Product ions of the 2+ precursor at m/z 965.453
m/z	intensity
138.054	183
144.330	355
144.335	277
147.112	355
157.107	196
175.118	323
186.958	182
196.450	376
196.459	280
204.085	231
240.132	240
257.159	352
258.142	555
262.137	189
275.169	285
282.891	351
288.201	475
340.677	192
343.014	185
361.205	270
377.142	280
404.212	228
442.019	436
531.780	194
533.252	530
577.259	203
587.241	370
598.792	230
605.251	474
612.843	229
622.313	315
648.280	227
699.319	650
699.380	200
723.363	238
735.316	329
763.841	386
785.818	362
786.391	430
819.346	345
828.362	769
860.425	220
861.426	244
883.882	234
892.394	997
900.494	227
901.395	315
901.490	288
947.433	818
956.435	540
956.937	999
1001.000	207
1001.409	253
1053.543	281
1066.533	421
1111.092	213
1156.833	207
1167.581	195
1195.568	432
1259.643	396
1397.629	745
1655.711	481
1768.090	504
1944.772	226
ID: RPLNFAETHESDEEQK - 99%
PTMs: none
Calculated monoisotopic mass: 1928.8864 Da
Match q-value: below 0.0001
Protein's organism: Sparus aurata
Measured neutral mass: 1928.891 Da
Residues whose order the peaks leave open: R1-A6, E7-T8
Ion assignments:
| m/z | ion |
|---|---|
| 147.112 | y1 +K |
| 275.169 | y2 +Q |
| 404.212 | y3 +E |
| 533.252 | y4 +E |
| 648.280 | y5 +D |
| 735.316 | y6 +S |
| 1001.409 | y8 +HE |
| 699.380 | b6 |
| 1066.533 | b9 +ETH |
| 1195.568 | b10 +E |
| 1397.629 | b12 +SD |
| 699.319 | b12^2 |
| 763.841 | b13^2 +E |
| 1655.711 | b14 +E |
| 828.362 | b14^2 |
| 892.394 | b15^2 +Q |
| 257.159 | y2-18 |
| 258.142 | y2-17 |
| 883.882 | b15-17^2 |
| 1167.581 | a10 |
| 956.435 | precursor-18^2 |
| 956.937 | precursor-17^2 |

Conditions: Material from Sparus aurata was analysed. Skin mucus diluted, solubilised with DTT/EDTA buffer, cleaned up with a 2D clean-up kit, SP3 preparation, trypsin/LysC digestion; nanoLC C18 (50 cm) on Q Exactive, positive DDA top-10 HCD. The digest was prepared with trypsin. The mass spectrometer used for acquisition was Q Exactive.